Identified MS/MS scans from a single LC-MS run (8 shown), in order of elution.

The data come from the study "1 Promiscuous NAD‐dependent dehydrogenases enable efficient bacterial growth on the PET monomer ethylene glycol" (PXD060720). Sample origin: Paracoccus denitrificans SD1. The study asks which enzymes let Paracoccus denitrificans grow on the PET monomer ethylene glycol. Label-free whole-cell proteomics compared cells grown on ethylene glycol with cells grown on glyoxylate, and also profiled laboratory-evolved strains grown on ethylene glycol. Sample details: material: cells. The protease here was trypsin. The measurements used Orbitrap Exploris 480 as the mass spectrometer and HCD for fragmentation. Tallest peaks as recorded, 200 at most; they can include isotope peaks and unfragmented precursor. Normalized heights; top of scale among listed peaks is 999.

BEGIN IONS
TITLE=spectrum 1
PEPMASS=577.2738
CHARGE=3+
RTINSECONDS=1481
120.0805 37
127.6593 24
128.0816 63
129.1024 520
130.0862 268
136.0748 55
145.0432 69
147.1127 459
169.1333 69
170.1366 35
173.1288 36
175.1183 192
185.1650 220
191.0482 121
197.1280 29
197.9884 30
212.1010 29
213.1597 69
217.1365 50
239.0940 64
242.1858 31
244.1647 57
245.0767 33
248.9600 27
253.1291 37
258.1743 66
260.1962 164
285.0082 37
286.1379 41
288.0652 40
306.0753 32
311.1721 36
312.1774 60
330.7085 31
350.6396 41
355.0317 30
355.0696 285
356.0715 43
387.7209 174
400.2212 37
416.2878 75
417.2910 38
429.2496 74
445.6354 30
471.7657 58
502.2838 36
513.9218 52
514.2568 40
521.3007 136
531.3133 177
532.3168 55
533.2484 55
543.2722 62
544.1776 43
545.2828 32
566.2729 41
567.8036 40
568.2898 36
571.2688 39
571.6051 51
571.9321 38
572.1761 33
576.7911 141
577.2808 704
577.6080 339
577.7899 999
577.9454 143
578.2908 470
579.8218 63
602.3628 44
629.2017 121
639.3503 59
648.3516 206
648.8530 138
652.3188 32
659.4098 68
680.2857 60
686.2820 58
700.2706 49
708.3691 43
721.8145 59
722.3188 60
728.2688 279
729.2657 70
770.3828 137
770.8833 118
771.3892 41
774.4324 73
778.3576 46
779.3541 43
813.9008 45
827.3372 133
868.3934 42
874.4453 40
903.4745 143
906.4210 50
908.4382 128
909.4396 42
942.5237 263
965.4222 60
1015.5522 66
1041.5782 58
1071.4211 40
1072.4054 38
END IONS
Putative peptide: CSDEHGVVEDKDGVLK - 90%
Fragment assignments: 129.1024 y1-H2O; 147.1127 y1; 728.2688 b7; 130.0862 y1-NH3; 185.1650 VL-CO internal; 648.3516 y12++; 531.3133 y5; 387.7209 y7++; 260.1962 y2; 903.4745 y8; 648.8530 y12++ isotope; 770.3828 y14++; 827.3372 b8; 191.0482 b2; 629.2017 b6; 770.8833 y14++ isotope; 416.2878 y4; 774.4324 y7; 729.2657 b7 isotope; 213.1597 VL internal; 659.4098 y6; 579.8218 y11++; 639.3503 y12-H2O++; 686.2820 b13++; 532.3168 y5 isotope; 571.6051 parent-NH3+++; 700.2706 a7; 813.9008 y15++; 544.1776 a5; 771.3892 y14++ 2nd isotope; 288.0652 b3-H2O; 571.2688 parent-H2O+++; 417.2910 y4 isotope; 400.2212 KDGV internal; 572.1761 b5; 245.0767 DE internal; 306.0753 b3; 242.1858 y2-H2O

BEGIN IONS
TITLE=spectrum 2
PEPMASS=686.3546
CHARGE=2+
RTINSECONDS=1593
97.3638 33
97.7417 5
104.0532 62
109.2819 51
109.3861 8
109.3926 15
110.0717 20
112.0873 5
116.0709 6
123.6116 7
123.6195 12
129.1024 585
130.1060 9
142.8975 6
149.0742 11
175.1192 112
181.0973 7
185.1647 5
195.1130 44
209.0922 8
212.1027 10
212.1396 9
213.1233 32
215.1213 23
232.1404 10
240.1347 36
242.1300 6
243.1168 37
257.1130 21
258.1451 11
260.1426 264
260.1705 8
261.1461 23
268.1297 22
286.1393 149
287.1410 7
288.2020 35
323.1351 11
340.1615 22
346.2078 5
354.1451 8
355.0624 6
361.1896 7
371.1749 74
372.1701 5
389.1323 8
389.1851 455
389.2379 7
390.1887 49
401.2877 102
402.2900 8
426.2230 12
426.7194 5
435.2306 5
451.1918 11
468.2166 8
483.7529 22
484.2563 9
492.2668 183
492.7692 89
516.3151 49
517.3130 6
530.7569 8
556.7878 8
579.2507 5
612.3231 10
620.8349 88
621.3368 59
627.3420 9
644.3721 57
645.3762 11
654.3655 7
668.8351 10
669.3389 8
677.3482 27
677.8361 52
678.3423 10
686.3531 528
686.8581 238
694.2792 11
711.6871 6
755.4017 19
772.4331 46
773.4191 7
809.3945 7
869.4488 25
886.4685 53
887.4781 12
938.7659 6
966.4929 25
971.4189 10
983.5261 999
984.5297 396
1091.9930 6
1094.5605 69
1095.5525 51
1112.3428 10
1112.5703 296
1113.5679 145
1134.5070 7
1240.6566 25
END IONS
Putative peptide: MKEPNQQDLIR - 99%
Fragment assignments: 983.5261 y8; 686.3531 parent++; 389.1851 b3; 984.5297 y8 isotope; 1112.5703 y9; 260.1426 b2; 686.8581 parent++ isotope; 492.2668 y8++; 1113.5679 y9 isotope; 175.1192 y1; 401.2877 y3; 492.7692 y8++ isotope; 620.8349 y10++; 371.1749 b3-H2O; 1094.5605 y9-H2O; 104.0532 imm. M; 621.3368 y10++ isotope; 644.3721 y5; 886.4685 y7; 677.8361 parent-NH3++; 516.3151 y4; 390.1887 b3 isotope; 772.4331 y6; 243.1168 b2-NH3; 240.1347 KE-H2O internal; 288.2020 y2; 677.3482 parent-H2O++; 869.4488 y7-NH3; 1240.6566 y10; 966.4929 y8-NH3; 261.1461 b2 isotope; 483.7529 y8-NH3++; 340.1615 PNQ internal; 755.4017 y6-NH3; 887.4781 y7 isotope; 258.1451 KE internal; 645.3762 y5 isotope; 971.4189 b8; 212.1027 PN internal; 678.3423 parent-NH3++ isotope; 612.3231 y10-NH3++; 484.2563 y8-NH3++ isotope; 627.3420 y5-NH3; 468.2166 PNQQ internal; 402.2900 y3 isotope; 556.7878 y9++; 361.1896 a3; 242.1300 b2-H2O; 435.2306 y7-NH3++; 112.0873 imm. R-NH3

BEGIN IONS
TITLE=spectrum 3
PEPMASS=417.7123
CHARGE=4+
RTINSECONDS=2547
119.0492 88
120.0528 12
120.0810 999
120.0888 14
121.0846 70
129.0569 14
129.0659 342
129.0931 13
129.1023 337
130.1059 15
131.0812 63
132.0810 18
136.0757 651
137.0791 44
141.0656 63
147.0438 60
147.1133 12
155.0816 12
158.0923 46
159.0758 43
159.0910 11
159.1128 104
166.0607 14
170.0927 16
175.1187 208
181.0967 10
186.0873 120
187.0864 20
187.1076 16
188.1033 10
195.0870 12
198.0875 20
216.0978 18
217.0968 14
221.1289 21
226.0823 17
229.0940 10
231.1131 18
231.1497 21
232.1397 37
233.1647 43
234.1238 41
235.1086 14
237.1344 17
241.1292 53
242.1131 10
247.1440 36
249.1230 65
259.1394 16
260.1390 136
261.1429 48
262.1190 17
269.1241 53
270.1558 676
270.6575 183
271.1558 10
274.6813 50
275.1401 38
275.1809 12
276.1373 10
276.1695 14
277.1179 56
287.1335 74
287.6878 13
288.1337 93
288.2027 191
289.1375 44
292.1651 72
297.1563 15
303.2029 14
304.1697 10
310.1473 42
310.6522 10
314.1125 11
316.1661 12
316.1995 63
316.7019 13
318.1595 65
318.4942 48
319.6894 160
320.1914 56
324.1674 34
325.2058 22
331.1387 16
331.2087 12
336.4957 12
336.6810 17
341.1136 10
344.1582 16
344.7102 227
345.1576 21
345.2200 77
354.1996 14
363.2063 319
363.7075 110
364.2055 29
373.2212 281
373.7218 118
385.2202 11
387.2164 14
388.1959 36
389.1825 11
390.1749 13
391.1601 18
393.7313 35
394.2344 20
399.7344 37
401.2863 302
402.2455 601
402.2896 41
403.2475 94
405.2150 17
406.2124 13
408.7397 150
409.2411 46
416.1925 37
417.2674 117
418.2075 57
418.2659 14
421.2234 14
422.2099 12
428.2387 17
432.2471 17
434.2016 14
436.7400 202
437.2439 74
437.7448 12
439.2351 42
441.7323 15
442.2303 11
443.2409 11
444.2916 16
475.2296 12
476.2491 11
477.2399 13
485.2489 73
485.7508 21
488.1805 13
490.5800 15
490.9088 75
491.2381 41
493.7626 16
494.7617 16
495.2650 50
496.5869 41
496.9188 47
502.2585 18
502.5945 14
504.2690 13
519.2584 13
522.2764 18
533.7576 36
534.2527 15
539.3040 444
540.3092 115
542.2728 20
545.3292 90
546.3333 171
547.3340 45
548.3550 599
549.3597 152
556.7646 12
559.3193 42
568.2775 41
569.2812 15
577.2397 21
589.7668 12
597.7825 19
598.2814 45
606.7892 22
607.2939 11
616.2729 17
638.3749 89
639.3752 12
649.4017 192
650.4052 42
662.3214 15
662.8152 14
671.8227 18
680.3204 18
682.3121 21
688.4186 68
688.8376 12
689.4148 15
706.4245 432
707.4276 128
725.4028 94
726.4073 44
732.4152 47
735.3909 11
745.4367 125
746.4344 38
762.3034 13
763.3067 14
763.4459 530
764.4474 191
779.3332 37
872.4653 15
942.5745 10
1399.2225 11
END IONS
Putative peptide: YKFENNFSVHGGIR - 99%
Fragment assignments: 120.0810 imm. F; 270.1558 y5++; 136.0757 imm. Y; 402.2455 y4; 539.3040 y5; 363.2063 y7++; 175.1187 y1; 436.7400 y8++; 288.2027 y2; 270.6575 y5++ isotope; 319.6894 y6++; 540.3092 y5 isotope; 363.7075 y7++ isotope; 159.1128 SV-CO internal; 725.4028 y7; 403.2475 y4 isotope; 638.3749 y6; 345.2200 y3; 437.2439 y8++ isotope; 485.2489 y9-NH3++; 292.1651 b2; 121.0846 imm. F isotope; 249.1230 FE-CO internal; 277.1179 FE internal; 320.1914 y6++ isotope; 158.0923 y1-NH3; 137.0791 imm. Y isotope; 726.4073 y7 isotope; 439.2351 b3; 568.2775 b4; 234.1238 NF-CO internal; 275.1401 b2-NH3; 779.3332 b6-NH3; 324.1674 SVH internal; 364.2055 y7++ 2nd isotope; 606.7892 y11-NH3++; 485.7508 y9-NH3++ isotope; 682.3121 b5; 542.2728 y10-NH3++; 680.3204 y12-NH3++; 502.2585 y13+++; 522.2764 y5-NH3; 391.1601 FEN internal; 262.1190 NF internal; 237.1344 VH internal; 405.2150 KFE internal; 493.7626 y9++; 187.1076 SV internal; 872.4653 y8; 569.2812 b4 isotope; 354.1996 y7-H2O++; 235.1086 FS internal; 276.1695 KF internal; 217.0968 FS-H2O internal; 421.2234 b3-H2O; 502.5945 y13+++ isotope; 519.2584 KFEN internal; 390.1749 b6-NH3++; 422.2099 b3-NH3; 437.7448 y8++ 2nd isotope; 688.8376 y12++; 639.3752 y6 isotope; 195.0870 HG internal; 607.2939 y11-NH3++ isotope; 385.2202 y4-NH3; 229.0940 NN internal
Probably co-isolated: AGGTFILR (2+, m/z 417.74): 129.0659 b2; 186.0873 b3; 287.1335 b4; 401.2863 y3; 434.2016 b5; 548.3550 y4; 649.4017 y5; 706.4245 y6; 763.4459 y7

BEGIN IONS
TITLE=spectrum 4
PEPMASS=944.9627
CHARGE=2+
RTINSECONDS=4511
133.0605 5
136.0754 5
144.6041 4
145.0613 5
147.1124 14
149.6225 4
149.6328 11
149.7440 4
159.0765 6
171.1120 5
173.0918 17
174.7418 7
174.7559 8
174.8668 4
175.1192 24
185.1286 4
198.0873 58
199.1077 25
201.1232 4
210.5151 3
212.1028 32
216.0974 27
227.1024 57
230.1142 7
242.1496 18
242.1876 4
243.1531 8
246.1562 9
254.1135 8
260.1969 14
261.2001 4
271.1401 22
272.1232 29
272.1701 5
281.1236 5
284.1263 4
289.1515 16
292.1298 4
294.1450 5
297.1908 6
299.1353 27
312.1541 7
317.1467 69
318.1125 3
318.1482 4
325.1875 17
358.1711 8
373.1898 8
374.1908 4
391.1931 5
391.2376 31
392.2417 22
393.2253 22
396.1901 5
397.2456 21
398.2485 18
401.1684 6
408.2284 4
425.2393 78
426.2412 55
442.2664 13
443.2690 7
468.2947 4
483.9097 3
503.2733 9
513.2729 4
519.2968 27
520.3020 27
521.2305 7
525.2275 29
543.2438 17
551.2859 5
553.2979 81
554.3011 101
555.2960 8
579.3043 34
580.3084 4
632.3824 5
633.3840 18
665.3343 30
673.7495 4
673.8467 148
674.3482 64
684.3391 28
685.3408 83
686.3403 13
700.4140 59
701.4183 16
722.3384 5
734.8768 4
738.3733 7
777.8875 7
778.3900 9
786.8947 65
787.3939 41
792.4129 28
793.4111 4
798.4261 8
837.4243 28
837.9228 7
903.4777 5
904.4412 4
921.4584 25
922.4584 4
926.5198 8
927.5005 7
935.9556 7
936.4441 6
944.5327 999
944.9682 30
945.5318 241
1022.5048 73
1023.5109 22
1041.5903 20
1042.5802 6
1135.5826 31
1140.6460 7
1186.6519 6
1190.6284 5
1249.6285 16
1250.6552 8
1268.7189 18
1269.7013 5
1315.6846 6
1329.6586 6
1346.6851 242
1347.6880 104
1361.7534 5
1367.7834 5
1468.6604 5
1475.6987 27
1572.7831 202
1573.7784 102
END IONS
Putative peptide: GSATPEPNLTENVWFAR - 99%
Fragment assignments: 1346.6851 y11; 1572.7831 y13; 673.8467 y11++; 1347.6880 y11 isotope; 1573.7784 y13 isotope; 1022.5048 y8; 317.1467 b4; 786.8947 y13++; 674.3482 y11++ isotope; 198.0873 b3-H2O; 227.1024 PE internal; 787.3939 y13++ isotope; 579.3043 y4; 212.1028 PN internal; 1135.5826 y9; 665.3343 y11-NH3++; 944.9682 parent++; 525.2275 b6-H2O; 792.4129 y6; 837.4243 y14++; 299.1353 b4-H2O; 216.0974 b3; 921.4584 y7; 199.1077 TP internal; 175.1192 y1; 1023.5109 y8 isotope; 393.2253 y3; 325.1875 PNL internal; 543.2438 b6; 173.0918 AT internal; 1249.6285 y10; 289.1515 a4; 778.3900 y13-NH3++; 246.1562 y2; 738.3733 y12++; 935.9556 parent-H2O++; 837.9228 y14++ isotope; 777.8875 y13-H2O++; 936.4441 parent-NH3++; 159.0765 SA internal; 1329.6586 y11-NH3; 396.1901 b5-H2O; 145.0613 b2; 551.2859 PEPNL internal; 171.1120 TP-CO internal; 904.4412 y7-NH3; 922.4584 y7 isotope; 580.3084 y4 isotope; 793.4111 y6 isotope; 318.1482 b4 isotope

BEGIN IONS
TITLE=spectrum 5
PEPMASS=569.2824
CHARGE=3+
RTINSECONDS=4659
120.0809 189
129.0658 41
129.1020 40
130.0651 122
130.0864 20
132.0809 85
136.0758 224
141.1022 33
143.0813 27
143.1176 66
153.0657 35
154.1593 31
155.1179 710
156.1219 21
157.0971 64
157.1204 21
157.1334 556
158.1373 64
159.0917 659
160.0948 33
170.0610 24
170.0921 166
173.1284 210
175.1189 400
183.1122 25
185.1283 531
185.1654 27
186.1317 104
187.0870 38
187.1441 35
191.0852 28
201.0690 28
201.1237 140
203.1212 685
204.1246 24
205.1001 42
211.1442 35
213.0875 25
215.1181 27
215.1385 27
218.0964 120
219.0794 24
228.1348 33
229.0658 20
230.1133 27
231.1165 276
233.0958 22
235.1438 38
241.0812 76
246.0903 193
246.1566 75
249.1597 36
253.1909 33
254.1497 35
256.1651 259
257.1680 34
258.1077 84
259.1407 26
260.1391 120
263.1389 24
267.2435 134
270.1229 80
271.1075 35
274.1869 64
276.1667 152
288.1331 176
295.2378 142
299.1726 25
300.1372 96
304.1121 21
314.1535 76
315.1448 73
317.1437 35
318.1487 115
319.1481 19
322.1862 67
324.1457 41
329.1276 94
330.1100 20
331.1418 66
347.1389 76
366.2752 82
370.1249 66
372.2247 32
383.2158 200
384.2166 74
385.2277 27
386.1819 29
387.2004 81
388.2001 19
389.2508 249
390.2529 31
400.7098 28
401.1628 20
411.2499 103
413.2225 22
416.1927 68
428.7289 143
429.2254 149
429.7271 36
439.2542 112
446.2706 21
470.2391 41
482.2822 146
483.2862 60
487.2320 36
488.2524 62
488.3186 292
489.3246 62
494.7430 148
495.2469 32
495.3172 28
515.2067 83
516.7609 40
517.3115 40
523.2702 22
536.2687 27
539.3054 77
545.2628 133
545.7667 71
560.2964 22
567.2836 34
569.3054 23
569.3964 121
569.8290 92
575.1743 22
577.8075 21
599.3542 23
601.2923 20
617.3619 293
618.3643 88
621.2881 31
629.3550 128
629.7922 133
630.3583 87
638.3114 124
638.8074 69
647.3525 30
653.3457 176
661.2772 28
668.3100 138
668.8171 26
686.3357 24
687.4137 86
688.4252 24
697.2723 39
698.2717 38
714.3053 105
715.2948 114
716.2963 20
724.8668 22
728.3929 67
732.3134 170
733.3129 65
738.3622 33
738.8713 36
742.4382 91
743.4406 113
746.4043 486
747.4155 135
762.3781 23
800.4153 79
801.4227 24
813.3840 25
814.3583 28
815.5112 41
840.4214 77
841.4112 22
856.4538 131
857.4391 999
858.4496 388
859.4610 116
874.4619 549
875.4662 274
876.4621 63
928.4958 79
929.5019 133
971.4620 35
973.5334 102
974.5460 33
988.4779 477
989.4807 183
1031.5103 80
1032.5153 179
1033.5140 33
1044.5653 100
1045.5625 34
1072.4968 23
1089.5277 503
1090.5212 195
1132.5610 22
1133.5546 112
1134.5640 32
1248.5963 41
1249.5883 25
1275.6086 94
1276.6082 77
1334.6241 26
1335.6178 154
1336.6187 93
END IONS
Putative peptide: VMSLWTMGFNQHVR - 99%
Fragment assignments: 857.4391 y7; 203.1212 a2; 159.0917 imm. W; 1089.5277 y9; 988.4779 y8; 175.1189 y1; 858.4496 y7 isotope; 231.1165 b2; 120.0809 imm. F; 989.4807 y8 isotope; 653.3457 y5; 429.2254 y7++; 494.7430 y8++; 629.7922 y10-NH3++; 545.2628 y9++; 638.3114 y10++; 318.1487 b3; 411.2499 y3; 300.1372 b3-H2O; 1275.6086 y10; 387.2004 SLW internal; 800.4153 y6; 539.3054 y4; 1276.6082 y10 isotope; 840.4214 y7-NH3; 545.7667 y9++ isotope; 638.8074 y10++ isotope; 274.1869 y2; 488.2524 SLWT internal; 429.7271 y7++ isotope; 971.4620 y8-NH3; 738.3622 y12++; 160.0948 imm. W isotope; 495.2469 y8++ isotope; 400.7098 y6++; 536.2687 y9-H2O++; 686.3357 y11-NH3++; 801.4227 y6 isotope; 204.1246 a2 isotope; 1072.4968 y9-NH3; 413.2225 b4-H2O; 388.2001 SLW internal isotope
Probably co-isolated: NMTWQAVQEEVLTR (3+, m/z 568.95): 246.0903 b2; 276.1667 y2; 347.1389 b3; 389.2508 y3; 488.3186 y4; 617.3619 y5; 661.2772 b5; 732.3134 b6; 746.4043 y6; 874.4619 y7; 973.5334 y8; 1044.5653 y9

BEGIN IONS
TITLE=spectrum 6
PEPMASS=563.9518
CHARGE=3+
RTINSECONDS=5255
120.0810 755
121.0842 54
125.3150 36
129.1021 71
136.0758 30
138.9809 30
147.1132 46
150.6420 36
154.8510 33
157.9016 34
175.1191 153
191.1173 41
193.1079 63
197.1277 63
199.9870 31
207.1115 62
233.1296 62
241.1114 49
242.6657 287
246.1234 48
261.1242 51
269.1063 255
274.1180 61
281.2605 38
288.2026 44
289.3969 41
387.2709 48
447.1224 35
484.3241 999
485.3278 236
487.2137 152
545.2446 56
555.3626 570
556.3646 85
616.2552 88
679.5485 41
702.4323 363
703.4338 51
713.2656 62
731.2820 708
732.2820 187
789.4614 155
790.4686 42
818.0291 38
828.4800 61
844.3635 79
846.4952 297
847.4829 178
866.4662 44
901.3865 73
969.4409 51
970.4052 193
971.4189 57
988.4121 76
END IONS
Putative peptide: HMAFEDLGSFAPVLR - 99%
Fragment assignments: 484.3241 y4; 120.0810 imm. F; 731.2820 b6; 555.3626 y5; 702.4323 y6; 242.6657 y4++; 269.1063 b2; 485.3278 y4 isotope; 970.4052 b9-H2O; 732.2820 b6 isotope; 789.4614 y7; 175.1191 y1; 487.2137 b4; 616.2552 b5; 556.3646 y5 isotope; 844.3635 b7; 988.4121 b9; 901.3865 b8; 197.1277 PV internal; 713.2656 b6-H2O; 828.4800 y8-H2O; 121.0842 imm. F isotope; 703.4338 y6 isotope; 241.1114 a2; 387.2709 y3; 288.2026 y2; 790.4686 y7 isotope

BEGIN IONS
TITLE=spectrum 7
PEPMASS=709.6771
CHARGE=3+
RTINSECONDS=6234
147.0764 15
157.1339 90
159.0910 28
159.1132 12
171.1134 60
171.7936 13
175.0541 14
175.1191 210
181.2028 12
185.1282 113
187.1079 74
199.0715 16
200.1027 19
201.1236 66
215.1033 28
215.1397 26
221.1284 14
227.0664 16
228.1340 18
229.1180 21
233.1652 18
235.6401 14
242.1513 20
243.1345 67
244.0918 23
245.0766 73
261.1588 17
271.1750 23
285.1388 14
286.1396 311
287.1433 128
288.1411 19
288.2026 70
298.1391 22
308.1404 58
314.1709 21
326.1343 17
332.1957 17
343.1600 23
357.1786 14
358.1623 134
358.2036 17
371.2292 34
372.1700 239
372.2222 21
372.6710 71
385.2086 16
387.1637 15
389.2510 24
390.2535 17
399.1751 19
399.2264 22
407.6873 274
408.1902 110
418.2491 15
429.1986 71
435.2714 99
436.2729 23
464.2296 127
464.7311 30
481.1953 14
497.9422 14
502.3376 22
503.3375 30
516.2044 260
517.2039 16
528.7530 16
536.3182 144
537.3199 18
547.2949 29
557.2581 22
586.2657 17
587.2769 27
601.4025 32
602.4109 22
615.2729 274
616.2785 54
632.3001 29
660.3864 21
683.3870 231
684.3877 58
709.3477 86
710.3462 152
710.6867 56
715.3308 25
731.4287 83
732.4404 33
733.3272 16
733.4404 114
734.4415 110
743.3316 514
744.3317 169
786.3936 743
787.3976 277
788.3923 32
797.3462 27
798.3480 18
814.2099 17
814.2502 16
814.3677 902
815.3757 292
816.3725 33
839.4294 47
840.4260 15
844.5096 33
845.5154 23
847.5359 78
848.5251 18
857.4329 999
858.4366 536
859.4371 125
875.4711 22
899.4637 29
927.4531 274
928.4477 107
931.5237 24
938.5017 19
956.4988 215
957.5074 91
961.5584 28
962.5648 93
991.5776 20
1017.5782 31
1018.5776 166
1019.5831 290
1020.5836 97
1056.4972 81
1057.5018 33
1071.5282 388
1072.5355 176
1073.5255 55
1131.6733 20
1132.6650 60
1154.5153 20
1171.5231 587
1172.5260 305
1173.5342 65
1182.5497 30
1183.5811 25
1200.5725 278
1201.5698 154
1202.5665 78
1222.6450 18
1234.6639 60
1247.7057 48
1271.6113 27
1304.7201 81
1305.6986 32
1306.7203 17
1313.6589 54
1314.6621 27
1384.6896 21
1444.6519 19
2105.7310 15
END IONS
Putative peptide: RDDEVQALEDVACFTFIR - 90%
Fragment assignments: 857.4329 y7; 814.3677 b7; 786.3936 y6; 1171.5231 b10; 858.4366 y7 isotope; 743.3316 b6; 1071.5282 y9; 1172.5260 b10 isotope; 815.3757 b7 isotope; 1200.5725 y10; 787.3976 y6 isotope; 407.6873 b7++; 615.2729 b5; 927.4531 b8; 516.2044 b4; 372.1700 b6++; 683.3870 y5; 956.4988 y8; 175.1191 y1; 1072.5355 y9 isotope; 744.3317 b6 isotope; 1201.5698 y10 isotope; 536.3182 y4; 358.1623 LED internal; 464.2296 b8++; 859.4371 y7 2nd isotope; 185.1282 AL internal; 408.1902 b7++ isotope; 435.2714 y3; 957.5074 y8 isotope; 157.1339 AL-CO internal; 1056.4972 b9; 1202.5665 y10 2nd isotope; 187.1079 DV-CO internal; 245.0766 DE internal; 429.1986 ALED internal; 372.6710 b6++ isotope; 288.2026 y2; 243.1345 LE internal; 201.1236 EV-CO internal; 1173.5342 b10 2nd isotope; 684.3877 y5 isotope; 308.1404 b5++; 1313.6589 y11; 616.2785 b5 isotope; 839.4294 y7-H2O; 1057.5018 b9 isotope; 816.3725 b7 2nd isotope; 464.7311 b8++ isotope; 899.4637 a8; 215.1033 DV internal; 797.3462 b7-NH3; 587.2769 a5; 1314.6621 y11 isotope; 215.1397 LE-CO internal; 271.1750 y2-NH3; 436.2729 y3 isotope; 314.1709 ALE internal; 1384.6896 y12; 229.1180 EV internal; 200.1027 QA internal; 399.1751 b7-NH3++; 537.3199 y4 isotope; 233.1652 FI-CO internal; 798.3480 b7-NH3 isotope; 228.1340 VQ internal; 586.2657 b10++; 261.1588 FI internal; 528.7530 b9++; 227.0664 DE-H2O internal; 517.2039 b4 isotope; 387.1637 b3; 418.2491 y3-NH3; 840.4260 y7-H2O isotope; 175.0541 AC internal; 357.1786 EVQ internal
Probably co-isolated: LGDLGDLMVLTLR (2+, m/z 708.40): 171.1134 b2; 286.1396 b3; 389.2510 y3; 399.2264 b4; 502.3376 y4; 601.4025 y5; 732.4404 y6; 1017.5782 y9

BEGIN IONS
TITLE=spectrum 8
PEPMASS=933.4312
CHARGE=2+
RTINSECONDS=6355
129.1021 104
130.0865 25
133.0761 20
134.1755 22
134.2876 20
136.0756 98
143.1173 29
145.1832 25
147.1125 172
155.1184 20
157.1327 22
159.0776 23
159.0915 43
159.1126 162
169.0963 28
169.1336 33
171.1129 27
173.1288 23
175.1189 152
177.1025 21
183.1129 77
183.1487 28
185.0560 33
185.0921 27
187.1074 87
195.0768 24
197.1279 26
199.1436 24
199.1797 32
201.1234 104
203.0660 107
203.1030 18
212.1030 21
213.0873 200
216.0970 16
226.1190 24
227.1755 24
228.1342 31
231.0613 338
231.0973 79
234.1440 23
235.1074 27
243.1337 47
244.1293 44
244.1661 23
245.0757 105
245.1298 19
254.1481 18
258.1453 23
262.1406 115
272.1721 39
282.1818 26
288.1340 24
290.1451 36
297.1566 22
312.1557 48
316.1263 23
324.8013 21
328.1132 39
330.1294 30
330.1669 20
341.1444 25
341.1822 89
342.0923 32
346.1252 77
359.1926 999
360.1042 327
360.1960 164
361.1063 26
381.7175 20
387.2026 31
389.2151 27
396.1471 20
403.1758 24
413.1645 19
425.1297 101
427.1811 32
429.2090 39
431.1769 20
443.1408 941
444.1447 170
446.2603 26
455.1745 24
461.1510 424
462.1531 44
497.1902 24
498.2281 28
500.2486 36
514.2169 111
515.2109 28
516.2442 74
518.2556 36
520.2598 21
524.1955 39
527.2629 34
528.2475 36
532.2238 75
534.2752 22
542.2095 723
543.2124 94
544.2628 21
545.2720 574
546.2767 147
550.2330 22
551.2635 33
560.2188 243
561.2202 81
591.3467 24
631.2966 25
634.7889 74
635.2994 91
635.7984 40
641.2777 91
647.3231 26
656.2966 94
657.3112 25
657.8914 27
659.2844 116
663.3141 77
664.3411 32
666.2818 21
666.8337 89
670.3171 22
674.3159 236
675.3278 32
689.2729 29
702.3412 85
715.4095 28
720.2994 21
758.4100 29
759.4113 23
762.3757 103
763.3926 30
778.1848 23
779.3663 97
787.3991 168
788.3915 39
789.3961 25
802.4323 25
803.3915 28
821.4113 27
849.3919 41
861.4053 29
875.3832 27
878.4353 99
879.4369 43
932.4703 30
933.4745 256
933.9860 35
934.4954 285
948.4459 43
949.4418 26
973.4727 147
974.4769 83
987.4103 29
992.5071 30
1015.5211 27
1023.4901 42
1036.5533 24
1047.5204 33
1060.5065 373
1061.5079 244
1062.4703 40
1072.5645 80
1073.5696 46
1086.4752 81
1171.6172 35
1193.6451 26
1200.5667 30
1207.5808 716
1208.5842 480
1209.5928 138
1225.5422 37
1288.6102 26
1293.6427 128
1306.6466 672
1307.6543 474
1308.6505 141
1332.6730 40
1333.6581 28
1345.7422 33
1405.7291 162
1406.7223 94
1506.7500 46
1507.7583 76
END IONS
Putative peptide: DDETVVFSWIEWPDK - 99%
Fragment assignments: 359.1926 y3; 443.1408 b4-H2O; 542.2095 b5-H2O; 1207.5808 y9; 1306.6466 y10; 545.2720 y4; 1208.5842 y9 isotope; 1307.6543 y10 isotope; 461.1510 b4; 1060.5065 y8; 231.0613 b2; 360.1042 b3; 1061.5079 y8 isotope; 560.2188 b5; 674.3159 y5; 213.0873 PD internal; 147.1125 y1; 444.1447 b4-H2O isotope; 787.3991 y6; 360.1960 y3 isotope; 1405.7291 y11; 546.2767 y4 isotope; 973.4727 y7; 1308.6505 y10 2nd isotope; 1209.5928 y9 2nd isotope; 659.2844 b6; 262.1406 y2; 203.0660 a2; 245.0757 DE internal; 129.1021 y1-H2O; 201.1234 TV internal; 656.2966 y5-H2O; 543.2124 b5-H2O isotope; 1406.7223 y11 isotope; 641.2777 b6-H2O; 341.1822 y3-H2O; 974.4769 y7 isotope; 561.2202 b5 isotope; 231.0973 ET internal; 346.1252 DET internal; 183.1129 TV-H2O internal; 1507.7583 y12 isotope; 532.2238 a5; 516.2442 SWIE internal; 312.1557 ETV-H2O internal; 243.1337 IE internal; 1506.7500 y12; 244.1293 y2-H2O; 462.1531 b4 isotope; 159.0915 imm. W; 328.1132 DET-H2O internal; 528.2475 y4-NH3; 527.2629 y4-H2O; 342.0923 b3-H2O; 387.2026 SWI internal; 185.0921 PD-CO internal; 875.3832 b8-H2O; 235.1074 FS internal; 361.1063 b3 isotope; 631.2966 a6; 130.0865 y1-NH3; 199.1436 VV internal; 173.1288 TV-CO internal; 534.2752 FSWI internal; 330.1669 ETV internal; 203.1030 ET-CO internal